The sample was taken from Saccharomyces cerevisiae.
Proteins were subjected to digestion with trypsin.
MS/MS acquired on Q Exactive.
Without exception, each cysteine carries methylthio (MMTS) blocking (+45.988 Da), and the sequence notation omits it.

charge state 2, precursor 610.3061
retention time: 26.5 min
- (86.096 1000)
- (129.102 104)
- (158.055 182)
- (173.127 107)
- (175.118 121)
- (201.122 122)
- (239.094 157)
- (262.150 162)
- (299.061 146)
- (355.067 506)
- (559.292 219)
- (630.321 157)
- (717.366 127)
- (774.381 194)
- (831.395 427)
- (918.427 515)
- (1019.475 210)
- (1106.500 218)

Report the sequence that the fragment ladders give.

Precursor neutral mass is 1218.598 Da (m/z 610.3061, charge state 2+).

y ions, from the C-terminus, starting at water plus a proton (19.018):
y1 175.118: +156.100 = R
y? 559.292: +384.174 = a stretch that the mass alone does not identify
y? 630.321: +71.029 = A
y? 717.366: +87.045 = S
y? 774.381: +57.015 = G
y? 831.395: +57.014 = G
y? 918.427: +87.032 = S
y? 1019.475: +101.048 = T
y? 1106.500: +87.025 = S
MH+ exceeds the last y ion by 113.10, corresponding to L/I

Sequence with mass gaps: LSTSGGSA[384.174]R. L = Leu or Ile.

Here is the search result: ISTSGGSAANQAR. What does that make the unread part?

ANQA weighs 384.176, for the gap of 384.174.
Peptide mass: 1218.595 Da (calculated).

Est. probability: 99%
Marked peaks:
175.118 y1
559.292 y5
630.321 y6
717.366 y7
774.381 y8
831.395 y9
918.427 y10
1019.475 y11
1106.500 y12
201.122 b2
173.127 a2
86.096 immonium L/I